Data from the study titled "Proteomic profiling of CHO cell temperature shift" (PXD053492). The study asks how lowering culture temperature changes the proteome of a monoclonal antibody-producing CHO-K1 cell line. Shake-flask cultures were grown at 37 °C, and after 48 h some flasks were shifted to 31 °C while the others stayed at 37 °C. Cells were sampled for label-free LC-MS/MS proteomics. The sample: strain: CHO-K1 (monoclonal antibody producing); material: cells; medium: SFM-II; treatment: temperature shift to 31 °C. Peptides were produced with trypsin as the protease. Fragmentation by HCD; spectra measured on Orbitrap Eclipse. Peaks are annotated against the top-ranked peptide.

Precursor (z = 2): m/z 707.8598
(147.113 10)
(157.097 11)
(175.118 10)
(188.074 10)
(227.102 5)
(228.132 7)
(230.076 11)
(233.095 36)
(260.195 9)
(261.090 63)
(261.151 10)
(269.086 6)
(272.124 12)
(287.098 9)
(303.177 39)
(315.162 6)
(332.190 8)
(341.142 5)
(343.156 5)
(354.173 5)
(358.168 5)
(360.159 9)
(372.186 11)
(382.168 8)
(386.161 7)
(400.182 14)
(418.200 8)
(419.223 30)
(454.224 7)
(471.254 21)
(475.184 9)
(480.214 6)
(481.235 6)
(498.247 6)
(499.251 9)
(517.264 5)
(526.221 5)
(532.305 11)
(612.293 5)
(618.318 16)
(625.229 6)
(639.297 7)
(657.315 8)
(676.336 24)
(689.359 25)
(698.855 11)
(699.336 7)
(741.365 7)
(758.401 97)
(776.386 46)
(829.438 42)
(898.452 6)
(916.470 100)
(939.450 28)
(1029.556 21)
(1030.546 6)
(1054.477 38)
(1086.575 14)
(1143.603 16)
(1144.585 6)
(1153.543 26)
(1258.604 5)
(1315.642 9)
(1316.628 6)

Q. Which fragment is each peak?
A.
y1+	147.113
y2+	261.151
y3+	332.190
y4+	419.223
y5+	532.305
y7+	758.401
y8+	829.438
y9+	916.470
y10+	1029.556
y11+	1086.575
y12+	1143.603
y13+	1258.604
y14+	1315.642
b2+	157.097
b3+	272.124
b5+	386.161
b6+	499.251
b8+	657.315
y3-NH3+	315.162
y7-NH3+	741.365
y9-H2O+	898.452
b6-H2O+	481.235
a5+	358.168
a6+	471.254
prec-H2O++	698.855
prec-NH3++	699.336
int. PE	227.102
int. GGL	228.132
int. GDG	230.076
int. GDGG	287.098
int. PEISAN	612.293

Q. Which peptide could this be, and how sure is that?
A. VGDGGLSAPEISANK (firm)

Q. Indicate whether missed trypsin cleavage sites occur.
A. Missed sites: 0.

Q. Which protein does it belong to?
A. Ribosomal RNA processing protein 1 homolog B isoform X2 (Rrp1b, A0A8C2LUX2), residues 239 to 253 (shared; other genes: 1).